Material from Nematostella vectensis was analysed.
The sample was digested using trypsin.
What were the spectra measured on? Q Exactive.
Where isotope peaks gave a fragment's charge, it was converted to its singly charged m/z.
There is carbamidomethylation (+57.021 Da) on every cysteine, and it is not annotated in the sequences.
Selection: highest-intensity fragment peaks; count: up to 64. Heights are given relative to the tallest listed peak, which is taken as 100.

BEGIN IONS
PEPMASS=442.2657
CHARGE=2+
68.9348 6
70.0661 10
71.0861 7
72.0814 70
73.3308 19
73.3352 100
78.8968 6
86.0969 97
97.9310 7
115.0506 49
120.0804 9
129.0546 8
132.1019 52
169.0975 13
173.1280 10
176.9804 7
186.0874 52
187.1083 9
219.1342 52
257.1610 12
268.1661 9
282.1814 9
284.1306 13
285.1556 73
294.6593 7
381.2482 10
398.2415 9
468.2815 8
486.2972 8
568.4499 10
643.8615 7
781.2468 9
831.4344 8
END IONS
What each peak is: 132.1019 -> y(1) +L, 219.1342 -> y(2) +S, 486.2972 -> y(5) +PAV, 115.0506 -> b(1) +(carb)-A, 186.0874 -> b(2) +A, 285.1556 -> b(3) +V, 398.2415 -> b(4) +L, 468.2815 -> y(5)-H2O, 257.1610 -> a(3), 169.0975 -> int. PA, 187.1083 -> int. VS, 268.1661 -> int. PAV, 282.1814 -> int. LPA, 381.2482 -> int. AVLP, 70.0661 -> Imm-P, 72.0814 -> Imm-V, 86.0969 -> Imm-L/I
Best hit: (carb)-AAVLPAVSL (prob. 0.90)
Molecular formula: C40H70N10O12
Precursor mass error: -0.7 ppm
Matched intensity: 70%
Cleavages seen: 6 of 8
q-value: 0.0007
Protein match: Fumarylacetoacetase (NEMVEDRAFT_v1g241460, A7RY01)
Protein's organism: Nematostella vectensis